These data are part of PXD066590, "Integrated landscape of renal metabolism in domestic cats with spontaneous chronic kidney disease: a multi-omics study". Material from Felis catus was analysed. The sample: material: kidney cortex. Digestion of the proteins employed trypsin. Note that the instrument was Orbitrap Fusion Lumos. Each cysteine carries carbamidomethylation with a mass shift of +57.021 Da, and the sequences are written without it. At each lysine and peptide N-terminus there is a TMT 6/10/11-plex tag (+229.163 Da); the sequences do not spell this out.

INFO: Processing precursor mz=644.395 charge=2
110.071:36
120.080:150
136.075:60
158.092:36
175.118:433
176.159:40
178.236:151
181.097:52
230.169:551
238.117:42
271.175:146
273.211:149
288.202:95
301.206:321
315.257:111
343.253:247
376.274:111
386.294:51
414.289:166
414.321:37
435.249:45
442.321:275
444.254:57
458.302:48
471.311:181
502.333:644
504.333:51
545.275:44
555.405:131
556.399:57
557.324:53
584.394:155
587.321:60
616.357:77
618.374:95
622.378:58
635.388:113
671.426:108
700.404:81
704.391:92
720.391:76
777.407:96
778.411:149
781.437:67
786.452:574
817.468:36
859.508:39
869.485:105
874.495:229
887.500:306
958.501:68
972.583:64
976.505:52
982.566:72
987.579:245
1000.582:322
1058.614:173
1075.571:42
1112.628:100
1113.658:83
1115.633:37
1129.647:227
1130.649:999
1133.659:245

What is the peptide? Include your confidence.
1. ALGISDTLIR (0.99)

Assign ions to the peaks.
y1-NH3 at 158.092, y1 at 175.118, tag ion at 230.169, y2-NH3 at 271.175, a1 at 273.211, y2 at 288.202, b1 at 301.206, a2 at 386.294, b2 at 414.289, b3 at 471.311, y4 at 502.333, a4 at 556.399, b4 at 584.394, prec-H2O^2+ at 635.388, b5 at 671.426, y6 at 704.391, b6 at 786.452, y7 at 817.468, a7 at 859.508, b7-H2O at 869.485, y8 at 874.495, b7 at 887.500, a8 at 972.583, b8-H2O at 982.566, y9 at 987.579, b8 at 1000.582, b9 at 1113.658

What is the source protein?
Cystathionine gamma-lyase (CTH, A0ABI7Y2U1), residues 366 to 375.

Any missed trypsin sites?
No.

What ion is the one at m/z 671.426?
That's b5 at m/z 671.426, in other words the first 5 residues (ALGIS), charge 1+.